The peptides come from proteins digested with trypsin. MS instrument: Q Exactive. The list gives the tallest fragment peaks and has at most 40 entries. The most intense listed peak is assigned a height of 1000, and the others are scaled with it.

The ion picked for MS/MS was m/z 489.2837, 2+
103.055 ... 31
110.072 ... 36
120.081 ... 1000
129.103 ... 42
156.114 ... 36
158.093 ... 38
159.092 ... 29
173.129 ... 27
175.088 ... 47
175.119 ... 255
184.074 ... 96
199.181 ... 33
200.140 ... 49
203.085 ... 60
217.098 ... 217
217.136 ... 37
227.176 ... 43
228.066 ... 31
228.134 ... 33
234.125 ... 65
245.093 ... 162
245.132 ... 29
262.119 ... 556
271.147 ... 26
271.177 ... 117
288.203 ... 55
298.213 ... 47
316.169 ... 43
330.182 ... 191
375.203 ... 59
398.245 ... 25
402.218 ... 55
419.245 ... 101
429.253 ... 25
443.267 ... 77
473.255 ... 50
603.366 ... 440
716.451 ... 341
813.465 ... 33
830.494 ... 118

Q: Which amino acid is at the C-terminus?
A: That is arginine (R).

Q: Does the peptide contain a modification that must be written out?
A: The answer is no.

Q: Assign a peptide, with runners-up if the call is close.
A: FNLLAMIR, probability 0.99

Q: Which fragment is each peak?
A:
175.119,y1
288.203,y2
419.245,y3
603.366,y5
716.451,y6
830.494,y7
262.119,b2
375.203,b3
158.093,y1-NH3
271.177,y2-NH3
402.218,y3-NH3
473.255,y4-NH3
813.465,y7-NH3
245.093,b2-NH3
234.125,a2
199.181,internal-LL-CO
200.140,internal-NL-CO
203.085,internal-AM
217.136,internal-MI-CO
227.176,internal-LL
228.134,internal-NL
245.132,internal-MI
298.213,internal-LLA
316.169,internal-LAM
429.253,internal-LLAM
120.081,immonium F

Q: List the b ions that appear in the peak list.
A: b2 and b3.

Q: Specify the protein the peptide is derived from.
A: Ubiquitin carboxyl-terminal hydrolase (NCU03704, Q1K7Z3), residues 232 to 239.

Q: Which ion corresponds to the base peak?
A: It is immonium F at m/z 120.081: the immonium ion of phenylalanine.

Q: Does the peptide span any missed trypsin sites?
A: Missed sites: 0.